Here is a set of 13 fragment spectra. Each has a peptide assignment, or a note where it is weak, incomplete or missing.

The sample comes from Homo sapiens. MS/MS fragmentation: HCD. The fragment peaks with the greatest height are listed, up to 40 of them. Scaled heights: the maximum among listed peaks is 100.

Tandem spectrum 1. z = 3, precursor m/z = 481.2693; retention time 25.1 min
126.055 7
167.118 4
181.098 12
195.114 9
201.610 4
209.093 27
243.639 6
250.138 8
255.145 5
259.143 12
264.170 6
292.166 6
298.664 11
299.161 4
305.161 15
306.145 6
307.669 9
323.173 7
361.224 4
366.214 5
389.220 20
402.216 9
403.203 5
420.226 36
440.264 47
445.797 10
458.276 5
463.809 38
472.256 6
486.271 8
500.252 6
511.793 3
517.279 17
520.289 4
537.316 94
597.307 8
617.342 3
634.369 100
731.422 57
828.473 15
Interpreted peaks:
| m/z | ion |
|---|---|
| 440.264 | y4 |
| 537.316 | y5 +P |
| 634.369 | y6 +P |
| 731.422 | y7 +P |
| 366.214 | y7++ |
| 828.473 | y8 +P |
| 511.793 | y10++ +PP |
| 323.173 | b3 +QPP |
| 420.226 | b4 +P |
| 517.279 | b5 +P |
| 255.145 | y2-NH3 |
| 520.289 | y5-NH3 |
| 617.342 | y6-NH3 |
| 209.093 | b2-NH3 |
| 305.161 | b3-H2O |
| 306.145 | b3-NH3 |
| 402.216 | b4-H2O |
| 403.203 | b4-NH3 |
| 500.252 | b5-NH3 |
| 597.307 | b6-NH3 |
| 167.118 | int(PP-CO) |
| 195.114 | int(PP) |
| 292.166 | int(PPP) |
| 389.220 | int(PPPP) |
| 486.271 | int(PPPPP) |
Possible identities: {"QPPPPPPPPPPAPR": "near certain, 99%"}
Mass error: -1.2 ppm
Protein: Disabled homolog 2-interacting protein (DAB2IP, Q5VWQ8)
Measured neutral mass: 1440.786 Da

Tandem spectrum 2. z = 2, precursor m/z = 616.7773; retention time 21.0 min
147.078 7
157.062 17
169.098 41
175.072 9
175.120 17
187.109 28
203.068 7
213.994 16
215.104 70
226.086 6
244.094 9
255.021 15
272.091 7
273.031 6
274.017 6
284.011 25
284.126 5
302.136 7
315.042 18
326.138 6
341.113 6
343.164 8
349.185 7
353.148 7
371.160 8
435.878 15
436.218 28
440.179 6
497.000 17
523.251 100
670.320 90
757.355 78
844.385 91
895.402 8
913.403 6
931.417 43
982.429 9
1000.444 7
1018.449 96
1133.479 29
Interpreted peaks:
| m/z | ion |
|---|---|
| 175.120 | y1 +R |
| 349.185 | y3 +SS |
| 436.218 | y4 +S |
| 523.251 | y5 +S |
| 670.320 | y6 +F |
| 757.355 | y7 +S |
| 844.385 | y8 +S |
| 931.417 | y9 +S |
| 1018.449 | y10 +S |
| 1133.479 | y11 +D |
| 215.104 | b2 +VD |
| 302.136 | b3 +S |
| 913.403 | y9-H2O |
| 1000.444 | y10-H2O |
| 284.126 | b3-H2O |
| 371.160 | b4-H2O |
| 187.109 | a2 |
| 147.078 | int(SS-CO) |
| 157.062 | int(SS-H2O) |
| 175.072 | int(SS) |
| 203.068 | int(DS) |
Possible identities: {"VDSSSSFSSSSR": "near certain, 99%"}
Mass error: +6.8 ppm
Protein: Olfactomedin-4 (OLFM4, Q6UX06)
Measured neutral mass: 1231.540 Da

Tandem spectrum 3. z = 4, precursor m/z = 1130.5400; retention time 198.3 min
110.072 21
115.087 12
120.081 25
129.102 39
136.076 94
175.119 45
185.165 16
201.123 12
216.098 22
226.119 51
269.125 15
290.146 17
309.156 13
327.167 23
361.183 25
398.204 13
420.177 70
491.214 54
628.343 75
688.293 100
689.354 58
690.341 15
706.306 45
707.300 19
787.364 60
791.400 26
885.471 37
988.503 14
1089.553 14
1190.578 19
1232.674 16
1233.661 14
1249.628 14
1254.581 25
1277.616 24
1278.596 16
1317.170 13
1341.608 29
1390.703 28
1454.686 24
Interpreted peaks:
| m/z | ion |
|---|---|
| 175.119 | y1 +R |
| 290.146 | y2 +D |
| 361.183 | y3 +A |
| 628.343 | y6 +PGI |
| 791.400 | y7 +Y |
| 1254.581 | y12 |
| 1341.608 | y13 +S |
| 1454.686 | y14 +L |
| 1190.578 | y12-CH4SO |
| 1277.616 | y13-CH4SO |
| 1390.703 | y14-CH4SO |
| 216.098 | int(GGT) |
| 110.072 | immonium H |
| 136.076 | immonium Y |
Possible identities: {"GIHETTYNSIMKC[Carbamidomethyl]DIDIRKDLYANNVLSGGTTM[Oxidation]YPGIADR": "toss-up, 60%"}
Measured neutral mass: 4518.131 Da

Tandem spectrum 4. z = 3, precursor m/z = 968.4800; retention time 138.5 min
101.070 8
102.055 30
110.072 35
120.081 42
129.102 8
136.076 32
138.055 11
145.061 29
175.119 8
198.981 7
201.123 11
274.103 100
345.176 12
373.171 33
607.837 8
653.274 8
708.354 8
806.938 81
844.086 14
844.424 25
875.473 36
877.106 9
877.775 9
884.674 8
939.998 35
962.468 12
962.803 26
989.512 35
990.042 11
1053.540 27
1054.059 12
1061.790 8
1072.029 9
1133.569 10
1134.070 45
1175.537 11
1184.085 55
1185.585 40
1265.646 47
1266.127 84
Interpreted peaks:
| m/z | ion |
|---|---|
| 175.119 | y1 +R |
| 607.837 | y10++ |
| 806.938 | y14++ |
| 875.473 | y15++ +H |
| 939.998 | y16++ +E |
| 989.512 | y17++ +V |
| 1053.540 | y18++ +Q |
| 1133.569 | y19++ +C[Carbamidomethyl] |
| 1184.085 | y20++ +T |
| 1265.646 | y21++ +Y |
| 877.106 | y22+++ +V |
| 145.061 | b2 +SG |
| 274.103 | b3 +E |
| 373.171 | b4 +V |
| 345.176 | a4 |
| 962.468 | p-NH3+++ |
| 201.123 | int(SL) |
| 101.070 | immonium Q |
| 102.055 | immonium E |
| 110.072 | immonium H |
| 136.076 | immonium Y |
| 962.803 | p-NH3+++ 13C |
| 1134.070 | y19++ 13C |
Possible identities: {"SGEVYTC[Carbamidomethyl]QVEHPSLTSPLTVEWRAR isolated at M+1": "likely, 80%", "SGEVYTC[Carbamidomethyl]Q[Deamidated]VEHPSLTSPLTVEWRAR": "long shot, 10%"}
A deamidated peptide is hard to tell from a heavier isotope of the unmodified one.
Measured neutral mass: 2902.418 Da (M+1 peak)

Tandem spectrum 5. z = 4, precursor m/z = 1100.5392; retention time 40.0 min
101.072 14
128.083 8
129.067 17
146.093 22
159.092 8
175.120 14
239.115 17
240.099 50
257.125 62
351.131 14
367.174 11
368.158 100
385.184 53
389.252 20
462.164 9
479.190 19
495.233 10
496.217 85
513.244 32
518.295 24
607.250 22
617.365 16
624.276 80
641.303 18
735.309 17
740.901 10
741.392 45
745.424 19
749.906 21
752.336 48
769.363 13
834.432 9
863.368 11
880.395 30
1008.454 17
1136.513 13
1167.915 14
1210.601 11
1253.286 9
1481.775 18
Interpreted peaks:
| m/z | ion |
|---|---|
| 175.120 | y1 +R |
| 741.392 | y17+++ |
| 257.125 | b2 +QQ |
| 385.184 | b3 +Q |
| 513.244 | b4 +Q |
| 641.303 | b5 +Q |
| 769.363 | b6 +Q |
| 239.115 | b2-H2O |
| 240.099 | b2-NH3 |
| 367.174 | b3-H2O |
| 368.158 | b3-NH3 |
| 495.233 | b4-H2O |
| 496.217 | b4-NH3 |
| 624.276 | b5-NH3 |
| 752.336 | b6-NH3 |
| 880.395 | b7-NH3 |
| 1008.454 | b8-NH3 |
| 1136.513 | b9-NH3 |
| 101.072 | a1 |
Possible identities: {"QQQQQQQQQQQQQQQQQQQQQQQQRLIQQQQQQR": "toss-up, 60%"}
Measured neutral mass: 4398.128 Da

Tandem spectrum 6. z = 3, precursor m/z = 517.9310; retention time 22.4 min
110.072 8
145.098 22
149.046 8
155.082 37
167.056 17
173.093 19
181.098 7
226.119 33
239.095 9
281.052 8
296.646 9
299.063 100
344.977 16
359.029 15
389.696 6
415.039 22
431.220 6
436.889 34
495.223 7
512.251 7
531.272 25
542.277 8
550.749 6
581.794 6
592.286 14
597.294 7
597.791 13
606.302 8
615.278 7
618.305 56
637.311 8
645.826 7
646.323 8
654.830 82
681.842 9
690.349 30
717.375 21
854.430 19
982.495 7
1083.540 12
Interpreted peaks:
| m/z | ion |
|---|---|
| 531.272 | y4 |
| 618.305 | y5 +S |
| 717.375 | y6 +V |
| 854.430 | y7 +H |
| 982.495 | y8 +Q |
| 1083.540 | y9 +T |
| 542.277 | y9++ |
| 606.302 | y10++ +Q |
| 654.830 | y11++ +P |
| 436.889 | y11+++ |
| 690.349 | y12++ +A |
| 173.093 | b2 +AT |
| 597.294 | y10-H2O++ |
| 597.791 | y10-NH3++ |
| 645.826 | y11-H2O++ |
| 646.323 | y11-NH3++ |
| 681.842 | y12-NH3++ |
| 155.082 | b2-H2O |
| 226.119 | b3-H2O |
| 145.098 | a2 |
| 512.251 | p-NH3+++ |
| 592.286 | int(PQTQH) |
| 110.072 | immonium H |
Possible identities: {"ATAPQTQHVSPMRQ": "near certain, 99%"}
Mass error: +5.7 ppm
Protein: Elongation factor 1-delta (EEF1D, P29692)
Measured neutral mass: 1550.771 Da

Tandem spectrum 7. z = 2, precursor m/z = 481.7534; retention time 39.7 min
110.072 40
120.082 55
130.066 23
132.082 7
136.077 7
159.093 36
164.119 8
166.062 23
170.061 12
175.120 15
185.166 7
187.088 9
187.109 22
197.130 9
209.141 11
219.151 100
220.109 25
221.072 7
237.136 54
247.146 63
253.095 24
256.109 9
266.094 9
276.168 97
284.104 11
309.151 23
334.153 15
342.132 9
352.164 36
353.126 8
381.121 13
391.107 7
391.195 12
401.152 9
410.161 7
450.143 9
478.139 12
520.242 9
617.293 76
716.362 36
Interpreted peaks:
| m/z | ion |
|---|---|
| 175.120 | y1 +R |
| 276.168 | y2 +T |
| 391.195 | y3 +D |
| 520.242 | y4 +E |
| 617.293 | y5 +P |
| 309.151 | y5++ |
| 716.362 | y6 +V |
| 247.146 | b2 +FV |
| 219.151 | a2 |
| 197.130 | int(VP) |
| 342.132 | int(PED) |
| 120.082 | immonium F |
Possible identities: {"FVVPEDTR": "near certain, 99%"}
Mass error: +5.6 ppm
Protein: Cadherin-5 (CDH5, P33151)
Measured neutral mass: 961.492 Da

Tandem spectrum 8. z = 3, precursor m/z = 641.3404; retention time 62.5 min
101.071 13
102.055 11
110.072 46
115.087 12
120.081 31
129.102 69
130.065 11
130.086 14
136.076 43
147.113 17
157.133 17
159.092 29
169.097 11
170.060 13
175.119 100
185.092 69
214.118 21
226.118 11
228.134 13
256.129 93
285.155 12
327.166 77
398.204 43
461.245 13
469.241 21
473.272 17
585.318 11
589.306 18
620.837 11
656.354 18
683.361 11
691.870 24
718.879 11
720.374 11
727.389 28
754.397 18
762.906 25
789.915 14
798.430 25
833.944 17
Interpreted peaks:
| m/z | ion |
|---|---|
| 175.119 | y1 +R |
| 585.318 | y15++ |
| 620.837 | y16++ +A |
| 656.354 | y17++ +A |
| 691.870 | y18++ +A |
| 727.389 | y19++ +A |
| 762.906 | y20++ +A |
| 798.430 | y21++ +A |
| 833.944 | y22++ +A |
| 185.092 | b2 +[Acetyl]-AA |
| 256.129 | b3 +A |
| 327.166 | b4 +A |
| 398.204 | b5 +A |
| 469.241 | b6 +A |
| 683.361 | y18-NH3++ |
| 718.879 | y19-NH3++ |
| 754.397 | y20-NH3++ |
| 789.915 | y21-NH3++ |
| 228.134 | a3 |
| 214.118 | int(AAA) |
| 285.155 | int(AAAA) |
Possible identities: {"[Acetyl]-AAAAAAAAAAAAAAAALAAAAGGGR": "very likely, 90%"}
Mass error: -7.1 ppm
Protein: PH domain leucine-rich repeat-containing protein phosphatase 1 (PHLPP1, O60346)
Measured neutral mass: 1920.999 Da

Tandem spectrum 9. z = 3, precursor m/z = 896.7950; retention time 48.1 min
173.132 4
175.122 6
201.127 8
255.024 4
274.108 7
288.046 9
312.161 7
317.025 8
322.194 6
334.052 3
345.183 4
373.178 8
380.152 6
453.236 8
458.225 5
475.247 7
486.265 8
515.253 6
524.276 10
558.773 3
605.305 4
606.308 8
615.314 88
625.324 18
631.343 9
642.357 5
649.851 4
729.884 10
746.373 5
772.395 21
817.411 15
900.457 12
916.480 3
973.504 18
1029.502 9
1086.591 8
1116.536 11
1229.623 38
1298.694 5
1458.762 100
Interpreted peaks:
| m/z | ion |
|---|---|
| 175.122 | y1 +R |
| 322.194 | y2 +F |
| 453.236 | y3 +M |
| 524.276 | y4 +A |
| 625.324 | y5 +T |
| 772.395 | y6 +F |
| 900.457 | y7 +Q |
| 1029.502 | y8 +E |
| 515.253 | y8++ |
| 1116.536 | y9 +S |
| 558.773 | y9++ |
| 1229.623 | y10 +I |
| 615.314 | y10++ |
| 373.178 | b4 |
| 606.308 | y10-H2O++ |
| 345.183 | a4 |
| 173.132 | int(IS-CO) |
| 201.127 | int(IS) |
Possible identities: {"IGN[Deamidated]STAIQELFKRISEQFTAMFR": "likely, 80%"}
Measured neutral mass: 2687.363 Da

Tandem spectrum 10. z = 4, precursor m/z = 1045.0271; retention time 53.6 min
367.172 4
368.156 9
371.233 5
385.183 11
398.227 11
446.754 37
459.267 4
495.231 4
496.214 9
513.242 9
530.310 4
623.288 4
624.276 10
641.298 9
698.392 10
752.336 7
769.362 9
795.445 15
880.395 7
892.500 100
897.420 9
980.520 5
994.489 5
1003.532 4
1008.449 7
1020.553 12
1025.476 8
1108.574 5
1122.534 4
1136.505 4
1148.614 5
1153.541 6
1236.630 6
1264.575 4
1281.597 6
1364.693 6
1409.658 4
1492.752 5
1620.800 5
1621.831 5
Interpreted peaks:
| m/z | ion |
|---|---|
| 459.267 | y4 |
| 530.310 | y5 +A |
| 698.392 | y7 +PA |
| 795.445 | y8 +P |
| 398.227 | y8++ |
| 892.500 | y9 +P |
| 446.754 | y9++ |
| 1020.553 | y10 +Q |
| 1148.614 | y11 +Q |
| 980.520 | b8 |
| 1108.574 | b9 +Q |
| 1236.630 | b10 +Q |
| 1364.693 | b11 +Q |
| 1492.752 | b12 +Q |
| 1620.800 | b13 +Q |
| 1003.532 | y10-NH3 |
| 994.489 | b16-NH3++ |
| 1122.534 | b18-NH3++ |
| 385.183 | int(QQQ) |
| 513.242 | int(QQQQ) |
Possible identities: {"LKPQQQQQ[Deamidated]QQQQQQQQQQQQQQQQQQPPPAAANVR": "long shot, 20%", "LKPQQQQ[Deamidated]QQQQQQQQQQQQQQQQQQQPPPAAANVR": "long shot, 20%", "LKPQQQ[Deamidated]QQQQQQQQQQQQQQQQQQQQPPPAAANVR": "long shot, 15%", "LKPQQ[Deamidated]QQQQQQQQQQQQQQQQQQQQQPPPAAANVR": "long shot, 15%"}
The fragments leave the site open.
Measured neutral mass: 4176.079 Da

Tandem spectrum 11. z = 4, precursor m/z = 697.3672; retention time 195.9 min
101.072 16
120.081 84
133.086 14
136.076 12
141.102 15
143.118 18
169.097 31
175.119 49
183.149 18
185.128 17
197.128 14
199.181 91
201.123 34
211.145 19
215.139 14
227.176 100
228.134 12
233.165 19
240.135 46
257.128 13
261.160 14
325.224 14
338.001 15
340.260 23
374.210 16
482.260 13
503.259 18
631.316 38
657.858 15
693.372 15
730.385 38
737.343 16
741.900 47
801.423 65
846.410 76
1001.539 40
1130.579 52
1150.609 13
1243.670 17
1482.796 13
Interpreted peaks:
| m/z | ion |
|---|---|
| 374.210 | y3 +QRA |
| 1001.539 | y9 |
| 1130.579 | y10 +E |
| 1243.670 | y11 +I |
| 657.858 | y12++ +A |
| 693.372 | y13++ +A |
| 1482.796 | y14 +P |
| 741.900 | y14++ |
| 227.176 | b2 +LL |
| 340.260 | b3 +L |
| 199.181 | a2 |
| 141.102 | int(PA-CO) |
| 169.097 | int(PA) |
| 185.128 | int(AI) |
| 233.165 | int(LF-CO) |
| 240.135 | int(PAA) |
| 261.160 | int(LF) |
| 482.260 | int(PAAIE) |
| 101.072 | immonium Q |
| 120.081 | immonium F |
Possible identities: {"LLLFSDGNSQGATPAAIEKAVQ[Deamidated]EAQRA": "toss-up, 60%", "LLLFSDGNSQGATPAAIEKAVQEAQ[Deamidated]RA": "long shot, 30%"}
The fragments leave the site open.
Protein: Collagen alpha-1(VI) chain (COL6A1, P12109)
Measured neutral mass: 2785.440 Da

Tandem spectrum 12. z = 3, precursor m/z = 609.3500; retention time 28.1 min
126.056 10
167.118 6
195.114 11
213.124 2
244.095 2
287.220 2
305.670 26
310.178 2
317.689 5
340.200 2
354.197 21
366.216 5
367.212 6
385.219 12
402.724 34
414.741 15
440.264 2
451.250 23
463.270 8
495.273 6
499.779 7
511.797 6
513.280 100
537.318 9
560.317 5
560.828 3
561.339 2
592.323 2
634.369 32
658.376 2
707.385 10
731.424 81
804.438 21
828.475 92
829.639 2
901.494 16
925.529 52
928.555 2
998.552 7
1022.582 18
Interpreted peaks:
| m/z | ion |
|---|---|
| 440.264 | y4 |
| 537.318 | y5 +P |
| 634.369 | y6 +P |
| 317.689 | y6++ |
| 731.424 | y7 +P |
| 366.216 | y7++ |
| 828.475 | y8 +P |
| 414.741 | y8++ |
| 925.529 | y9 +P |
| 463.270 | y9++ |
| 1022.582 | y10 +P |
| 511.797 | y10++ |
| 560.317 | y11++ +P |
| 305.670 | b5++ |
| 707.385 | b6 +P |
| 354.197 | b6++ |
| 804.438 | b7 +P |
| 402.724 | b7++ |
| 901.494 | b8 +P |
| 451.250 | b8++ |
| 998.552 | b9 +P |
| 499.779 | b9++ |
| 592.323 | b5-H2O |
| 167.118 | int(PP-CO) |
| 195.114 | int(PP) |
Possible identities: {"PERARPPPPPPPPAPPR": "very likely, 90%"}
Mass error: +9.3 ppm
Protein: Taperin (TPRN, Q4KMQ1)
Measured neutral mass: 1825.028 Da

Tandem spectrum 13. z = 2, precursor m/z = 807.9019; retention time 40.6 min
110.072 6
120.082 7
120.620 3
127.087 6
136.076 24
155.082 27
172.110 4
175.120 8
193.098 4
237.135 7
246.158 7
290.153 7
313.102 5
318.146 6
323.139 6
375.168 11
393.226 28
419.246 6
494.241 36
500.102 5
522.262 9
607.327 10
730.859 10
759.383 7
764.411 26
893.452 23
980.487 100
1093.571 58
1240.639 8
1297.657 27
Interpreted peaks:
| m/z | ion |
|---|---|
| 175.120 | y1 +R |
| 246.158 | y2 +A |
| 393.226 | y3 +F |
| 764.411 | y6 +NKE |
| 893.452 | y7 +E |
| 980.487 | y8 +S |
| 1093.571 | y9 +L |
| 1240.639 | y10 +F |
| 1297.657 | y11 +G |
| 730.859 | y12++ +Y |
| 759.383 | y13++ +G |
| 155.082 | b2 +PG |
| 318.146 | b3 +Y |
| 375.168 | b4 +G |
| 127.087 | a2 |
| 290.153 | a3 |
| 120.082 | immonium F |
| 136.076 | immonium Y |
Possible identities: {"PGYGFLSENKEFAR": "near certain, 99%"}
Mass error: +3.4 ppm
Protein: Propionyl-CoA carboxylase alpha chain, mitochondrial (PCCA, P05165)
Measured neutral mass: 1613.789 Da